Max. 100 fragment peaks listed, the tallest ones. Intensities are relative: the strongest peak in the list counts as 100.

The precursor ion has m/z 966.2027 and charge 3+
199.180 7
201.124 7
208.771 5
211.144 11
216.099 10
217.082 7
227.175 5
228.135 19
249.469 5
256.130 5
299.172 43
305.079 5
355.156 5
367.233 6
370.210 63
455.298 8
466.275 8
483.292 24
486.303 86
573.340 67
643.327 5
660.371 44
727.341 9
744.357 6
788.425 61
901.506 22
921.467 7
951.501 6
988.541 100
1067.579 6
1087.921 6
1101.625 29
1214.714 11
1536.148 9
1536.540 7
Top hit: ALNALC(cam)TPLISELNTALLSLQSSPTIR (confidence 0.99)
Modifications: carbamidomethylation on C6
Chemical formula: C126H218N34O41S
Precursor mass error: +4.3 ppm
Bonds covered: 14 of 26
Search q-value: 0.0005
Protein's organism: Sordaria macrospora
Assigned peaks: 988.541 y9 | 486.303 y4 | 573.340 y5 | 370.210 b4 | 788.425 y7 | 660.371 y6 | 299.172 b3 | 1101.625 y10 | 483.292 b5 | 901.506 y8 | 228.135 internal-LN | 211.144 internal-PL | 1214.714 y11 | 216.099 internal-NT | 727.341 b7-NH3 | 466.275 b5-NH3 | 455.298 a5 | 201.124 internal-IS | 199.180 internal-LI-CO | 217.082 internal-SE | 1067.579 b10 | 744.357 b7 | 643.327 b6 | 227.175 internal-LI

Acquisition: Sample from Sordaria macrospora. Conditions of this sample: material: mycelium, biotin affinity-enriched proteins; medium: Biomalt maize medium. The protein sample was treated with trypsin for digestion. Data were collected on Q Exactive HF. The software merged each recognised isotope cluster into one peak at charge 1.